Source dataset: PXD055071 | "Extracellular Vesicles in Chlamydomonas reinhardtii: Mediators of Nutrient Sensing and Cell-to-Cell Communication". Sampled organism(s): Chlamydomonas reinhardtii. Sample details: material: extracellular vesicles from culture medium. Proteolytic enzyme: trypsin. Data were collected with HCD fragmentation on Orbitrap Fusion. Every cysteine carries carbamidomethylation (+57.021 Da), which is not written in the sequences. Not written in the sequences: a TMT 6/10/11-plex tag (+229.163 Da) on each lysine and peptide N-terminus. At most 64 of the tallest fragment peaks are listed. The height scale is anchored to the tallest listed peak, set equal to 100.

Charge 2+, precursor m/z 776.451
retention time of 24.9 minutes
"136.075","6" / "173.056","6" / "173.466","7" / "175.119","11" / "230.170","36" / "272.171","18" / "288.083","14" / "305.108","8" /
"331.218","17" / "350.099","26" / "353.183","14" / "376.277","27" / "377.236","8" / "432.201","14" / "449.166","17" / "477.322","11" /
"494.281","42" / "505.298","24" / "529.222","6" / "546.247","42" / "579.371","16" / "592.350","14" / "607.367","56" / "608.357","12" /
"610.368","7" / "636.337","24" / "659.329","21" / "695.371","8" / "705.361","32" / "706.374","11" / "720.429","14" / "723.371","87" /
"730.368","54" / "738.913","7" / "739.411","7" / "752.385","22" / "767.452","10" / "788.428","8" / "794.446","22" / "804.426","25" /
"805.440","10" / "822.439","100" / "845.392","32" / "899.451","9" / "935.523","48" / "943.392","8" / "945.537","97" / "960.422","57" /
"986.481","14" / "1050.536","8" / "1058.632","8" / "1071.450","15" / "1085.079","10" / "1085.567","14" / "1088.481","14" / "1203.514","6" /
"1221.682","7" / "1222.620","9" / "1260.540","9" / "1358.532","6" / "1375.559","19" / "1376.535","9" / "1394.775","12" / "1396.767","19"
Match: TYIPQGWTK
Estimated probability: 99%
Close rivals: none in contention
PTMs: only the fixed ones
Formula: C68[13C]8H116N14[15N]2O18
Monoisotopic mass: 1550.8863 Da
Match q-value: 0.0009
Neutral mass: 1550.887 Da
Order taken from the database: P4-Q5, G6-W7
Labelled peaks: 376.277 is y1+, 477.322 is y2+, 720.429 is y4+, 945.537 is y6+, 1221.682 is y8+, 331.218 is b1+, 494.281 is b2+, 607.367 is b3+, 579.371 is a3+, 767.452 is parent-H2O++, 136.075 is imm(Y), 230.170 is intact tag